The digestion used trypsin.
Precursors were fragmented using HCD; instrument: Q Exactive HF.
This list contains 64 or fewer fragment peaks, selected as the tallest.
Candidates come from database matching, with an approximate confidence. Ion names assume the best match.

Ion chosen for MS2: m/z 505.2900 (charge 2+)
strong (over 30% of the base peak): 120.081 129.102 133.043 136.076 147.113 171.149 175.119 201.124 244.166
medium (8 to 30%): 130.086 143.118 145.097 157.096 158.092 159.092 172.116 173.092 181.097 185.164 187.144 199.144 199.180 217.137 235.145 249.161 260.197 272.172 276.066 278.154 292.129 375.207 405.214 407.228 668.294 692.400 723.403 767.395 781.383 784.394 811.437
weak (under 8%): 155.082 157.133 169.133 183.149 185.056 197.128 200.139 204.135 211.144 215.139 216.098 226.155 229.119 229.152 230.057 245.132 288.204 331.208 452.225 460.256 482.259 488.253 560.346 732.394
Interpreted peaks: 147.113 (y1 +K) | 244.166 (y2 +P) | 407.228 (y3 +Y) | 811.437 (y6 +YQI) | 199.144 (b2 +VV) | 129.102 (y1-18) | 130.086 (y1-17) | 226.155 (y2-18) | 171.149 (a2) | 405.214 (internal-YQI) | 136.076 (imm(Y))
Top candidate: VVYQIYPK (prob. 95%)
Mods: none | Formula: C50H76N10O12 | Calculated monoisotopic mass: 1008.5644 Da | Precursor mass error: +1.0 ppm | Share of listed intensity explained: 38% | Cleavages seen: 4 of 7 | Precursor neutral mass: 1008.565 Da